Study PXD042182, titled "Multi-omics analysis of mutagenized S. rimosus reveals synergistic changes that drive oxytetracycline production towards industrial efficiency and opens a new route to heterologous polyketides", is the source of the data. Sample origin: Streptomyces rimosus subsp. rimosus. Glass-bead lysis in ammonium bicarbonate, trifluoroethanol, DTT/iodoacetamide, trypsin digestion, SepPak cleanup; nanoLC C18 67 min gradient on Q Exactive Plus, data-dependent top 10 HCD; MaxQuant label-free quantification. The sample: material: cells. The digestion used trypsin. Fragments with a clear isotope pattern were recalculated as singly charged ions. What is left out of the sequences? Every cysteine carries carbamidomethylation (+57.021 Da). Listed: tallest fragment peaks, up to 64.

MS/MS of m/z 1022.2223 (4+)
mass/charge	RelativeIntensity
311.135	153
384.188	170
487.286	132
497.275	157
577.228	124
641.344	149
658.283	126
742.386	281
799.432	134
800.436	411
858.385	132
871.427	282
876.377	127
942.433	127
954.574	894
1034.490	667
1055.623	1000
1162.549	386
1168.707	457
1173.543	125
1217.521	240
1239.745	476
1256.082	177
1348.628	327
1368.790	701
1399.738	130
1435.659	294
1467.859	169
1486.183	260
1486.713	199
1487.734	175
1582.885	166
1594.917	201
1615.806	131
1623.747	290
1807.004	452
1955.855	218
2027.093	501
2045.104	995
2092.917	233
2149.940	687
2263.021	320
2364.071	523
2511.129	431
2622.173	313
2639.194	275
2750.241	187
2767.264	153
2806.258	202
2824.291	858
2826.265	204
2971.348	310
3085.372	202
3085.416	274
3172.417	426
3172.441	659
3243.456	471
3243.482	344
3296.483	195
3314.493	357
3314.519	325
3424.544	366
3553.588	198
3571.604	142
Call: GSISGIEQAASNFGQQFTLGHCTASTSWQYETHEVTR [very high, 99%]
Formula: C175H261N51O61S
Precursor mass error: -0.2 ppm
Share of listed intensity explained: 50%
Bond coverage: 22 of 36
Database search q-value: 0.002
Protein match: Uncharacterized protein (SRIMR7_42235, A0ABY3ZF05)
Residues: 158-194
Species: Streptomyces rimosus
Residues whose order the peaks leave open: G1-I6, E7-Q8, C22-A24, S25-T26, T32-R37
Matched peaks:
742.386: y6
871.427: y7 +E
1034.490: y8 +Y
1162.549: y9 +Q
1348.628: y10 +W
1435.659: y11 +S
1623.747: y13 +ST
1955.855: y16 +CTA
2092.917: y17 +H
2149.940: y18 +G
2263.021: y19 +L
2364.071: y20 +T
2511.129: y21 +F
1256.082: y21^2+
2639.194: y22 +Q
2767.264: y23 +Q
2824.291: y24 +G
2971.348: y25 +F
1486.183: y25^2+
3085.372: y26 +N
3172.417: y27 +S
3243.456: y28 +A
3314.493: y29 +A
3571.604: y31 +EQ
1173.543: y20-18^2+
2622.173: y22-17
2750.241: y23-17
2806.258: y24-18
3296.483: y29-18
3424.544: y30-18
3553.588: y31-18
384.188: b5-18
497.275: b6-18